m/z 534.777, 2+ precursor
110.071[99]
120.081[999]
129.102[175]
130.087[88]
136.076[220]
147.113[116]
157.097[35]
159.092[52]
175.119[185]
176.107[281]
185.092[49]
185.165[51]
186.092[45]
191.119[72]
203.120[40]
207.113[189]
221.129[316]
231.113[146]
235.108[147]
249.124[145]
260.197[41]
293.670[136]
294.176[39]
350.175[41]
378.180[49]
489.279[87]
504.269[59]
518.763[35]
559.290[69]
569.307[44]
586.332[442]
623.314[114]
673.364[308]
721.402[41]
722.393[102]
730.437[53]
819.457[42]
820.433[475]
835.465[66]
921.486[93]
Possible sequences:
- FTFSPSGGLR, 0.99
Mods: none; Elemental formula: C49H73N13O14; Theoretical neutral mass: 1067.5400 Da; Share of listed intensity explained: 66%; Bond coverage: 6 of 9; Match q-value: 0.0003; Stretches of unproven order: S6-L9
Fragment matches: 120.08 immonium F, 157.10 int. SP-CO, 175.12 y1, 185.09 int. SP, 207.11 int. FS-CO, 221.13 a2, 231.11 b2-H2O, 235.11 int. FS, 249.12 b2, 293.67 y6 2+, 378.18 b3-H2O, 489.28 y5, 569.31 y6-NH3, 586.33 y6, 673.36 y7, 820.43 y8, 921.49 y9

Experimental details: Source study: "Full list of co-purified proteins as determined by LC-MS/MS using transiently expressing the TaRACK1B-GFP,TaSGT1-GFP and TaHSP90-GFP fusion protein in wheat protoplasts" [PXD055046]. In terms of species, the sample is from Triticum aestivum. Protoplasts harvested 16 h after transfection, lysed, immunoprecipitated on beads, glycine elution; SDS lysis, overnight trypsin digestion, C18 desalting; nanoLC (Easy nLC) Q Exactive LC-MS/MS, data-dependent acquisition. Experimental condition: material: protoplasts; genotype: transient expression of TaSGT1-GFP; treatment: bait TaSGT1-GFP; time: 16 h after transfection; extract: immunoprecipitation eluate. The peptides come from proteins digested with trypsin. Fragmentation type: HCD.